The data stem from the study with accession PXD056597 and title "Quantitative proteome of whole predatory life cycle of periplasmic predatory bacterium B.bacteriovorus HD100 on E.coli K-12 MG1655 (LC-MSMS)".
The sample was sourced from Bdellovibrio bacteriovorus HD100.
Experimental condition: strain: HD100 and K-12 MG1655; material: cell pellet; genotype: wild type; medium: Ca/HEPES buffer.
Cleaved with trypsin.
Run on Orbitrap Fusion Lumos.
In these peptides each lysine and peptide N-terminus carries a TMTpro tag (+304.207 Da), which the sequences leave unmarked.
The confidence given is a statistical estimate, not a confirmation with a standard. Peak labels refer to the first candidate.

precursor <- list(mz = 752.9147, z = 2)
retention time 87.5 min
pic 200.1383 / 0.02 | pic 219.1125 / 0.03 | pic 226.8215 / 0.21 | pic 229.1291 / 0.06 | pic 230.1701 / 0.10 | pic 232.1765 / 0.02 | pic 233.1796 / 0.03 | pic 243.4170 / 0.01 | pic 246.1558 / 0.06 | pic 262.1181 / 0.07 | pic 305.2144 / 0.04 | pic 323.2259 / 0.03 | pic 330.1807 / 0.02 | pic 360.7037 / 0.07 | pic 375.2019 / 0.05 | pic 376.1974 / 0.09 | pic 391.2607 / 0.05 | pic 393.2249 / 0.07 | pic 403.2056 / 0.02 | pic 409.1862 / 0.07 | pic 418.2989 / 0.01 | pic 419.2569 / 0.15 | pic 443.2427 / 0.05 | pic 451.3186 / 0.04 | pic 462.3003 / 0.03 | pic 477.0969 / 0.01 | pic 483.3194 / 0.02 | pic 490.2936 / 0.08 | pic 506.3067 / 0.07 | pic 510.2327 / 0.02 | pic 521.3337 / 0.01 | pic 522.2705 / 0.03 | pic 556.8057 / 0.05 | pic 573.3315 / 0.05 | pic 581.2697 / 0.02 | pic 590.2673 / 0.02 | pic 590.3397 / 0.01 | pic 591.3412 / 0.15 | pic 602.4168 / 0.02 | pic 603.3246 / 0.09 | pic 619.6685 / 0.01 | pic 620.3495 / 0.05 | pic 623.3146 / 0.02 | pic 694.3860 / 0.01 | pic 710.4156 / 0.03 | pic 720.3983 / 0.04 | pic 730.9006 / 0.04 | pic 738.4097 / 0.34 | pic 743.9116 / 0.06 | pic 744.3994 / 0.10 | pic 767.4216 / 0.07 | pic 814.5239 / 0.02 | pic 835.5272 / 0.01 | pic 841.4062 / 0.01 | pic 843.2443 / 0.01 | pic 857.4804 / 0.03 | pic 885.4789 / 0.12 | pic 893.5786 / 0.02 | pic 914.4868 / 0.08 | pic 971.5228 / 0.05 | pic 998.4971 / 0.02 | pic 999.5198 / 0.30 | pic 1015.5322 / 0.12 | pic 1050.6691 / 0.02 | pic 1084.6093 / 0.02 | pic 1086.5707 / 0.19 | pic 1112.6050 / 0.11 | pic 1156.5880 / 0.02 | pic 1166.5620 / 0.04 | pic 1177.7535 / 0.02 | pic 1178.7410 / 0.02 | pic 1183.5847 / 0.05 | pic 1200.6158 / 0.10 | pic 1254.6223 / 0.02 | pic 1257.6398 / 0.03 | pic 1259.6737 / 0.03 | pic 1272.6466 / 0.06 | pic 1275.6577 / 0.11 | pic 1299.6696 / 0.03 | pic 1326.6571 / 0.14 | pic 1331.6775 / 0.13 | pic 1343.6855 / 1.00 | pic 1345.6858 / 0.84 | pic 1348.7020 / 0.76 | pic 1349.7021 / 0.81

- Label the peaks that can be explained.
  y2-NH3 = 229.1291; y2 = 246.1558; tag ion = 305.2144; internal-FNL = 375.2019; y3-NH3 = 376.1974; a1 = 391.2607; y3 = 393.2249; internal-FFN = 409.1862; b1 = 419.2569; a2 = 462.3003; b2 = 490.2936; y4 = 506.3067; internal-TFFN = 510.2327; internal-FFNL = 522.2705; b3-H2O = 573.3315; b3 = 591.3412; y5-NH3 = 603.3246; y5 = 620.3495; a4 = 710.4156; b4-H2O = 720.3983; b4 = 738.4097; precursor-H2O 2+ = 743.9116; precursor-NH3 2+ = 744.3994; y6 = 767.4216; a5 = 857.4804; b5 = 885.4789; y7 = 914.4868; a6 = 971.5228; b6 = 999.5198; y8 = 1015.5322; a7 = 1084.6093; y9 = 1086.5707; b7 = 1112.6050; b8 = 1259.6737

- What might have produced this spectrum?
  1. NATFFNLFAR | 99%